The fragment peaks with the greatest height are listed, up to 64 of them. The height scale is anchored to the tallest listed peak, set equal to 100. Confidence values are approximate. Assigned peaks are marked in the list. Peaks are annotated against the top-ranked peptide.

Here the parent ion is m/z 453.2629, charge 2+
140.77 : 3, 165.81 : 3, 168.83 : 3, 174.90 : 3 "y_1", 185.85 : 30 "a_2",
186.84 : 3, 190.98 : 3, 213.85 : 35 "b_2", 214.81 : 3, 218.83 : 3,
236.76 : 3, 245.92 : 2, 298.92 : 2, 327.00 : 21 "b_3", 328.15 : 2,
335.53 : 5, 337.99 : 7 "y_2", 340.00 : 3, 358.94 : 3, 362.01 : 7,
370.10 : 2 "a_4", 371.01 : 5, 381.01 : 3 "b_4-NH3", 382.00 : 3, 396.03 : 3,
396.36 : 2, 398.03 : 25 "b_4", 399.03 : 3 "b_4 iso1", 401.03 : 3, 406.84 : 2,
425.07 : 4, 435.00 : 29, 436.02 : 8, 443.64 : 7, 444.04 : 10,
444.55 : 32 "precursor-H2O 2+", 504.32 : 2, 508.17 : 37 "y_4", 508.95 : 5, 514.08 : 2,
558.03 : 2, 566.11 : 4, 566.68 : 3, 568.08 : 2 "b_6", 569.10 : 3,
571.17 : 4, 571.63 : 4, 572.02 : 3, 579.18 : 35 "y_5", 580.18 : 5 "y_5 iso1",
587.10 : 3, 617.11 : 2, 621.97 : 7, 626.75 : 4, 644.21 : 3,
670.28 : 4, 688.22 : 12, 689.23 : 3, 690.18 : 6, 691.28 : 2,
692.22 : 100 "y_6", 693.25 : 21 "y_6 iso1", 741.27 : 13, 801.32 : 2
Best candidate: NVLAGLYR
Reliability: 0.65
Close rivals: NVLAGIYR (confidence 0.30)
Measured neutral mass: 904.511 Da

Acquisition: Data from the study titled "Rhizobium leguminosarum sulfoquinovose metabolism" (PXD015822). Species: Rhizobium cf. leguminosarum. The study examines how Rhizobium leguminosarum metabolises sulfoquinovose by comparing whole-cell proteomes of cultures grown with and without sulfoquinovose. Five biological replicates per growth condition were analysed by label-free quantification. Sample details: material: whole cell lysate; treatment: sulfoquinovose. Cleaved with trypsin. MS instrument: LTQ Orbitrap Elite | fragmentation: CID. The fragment scans are low resolution (about ±0.5 m/z).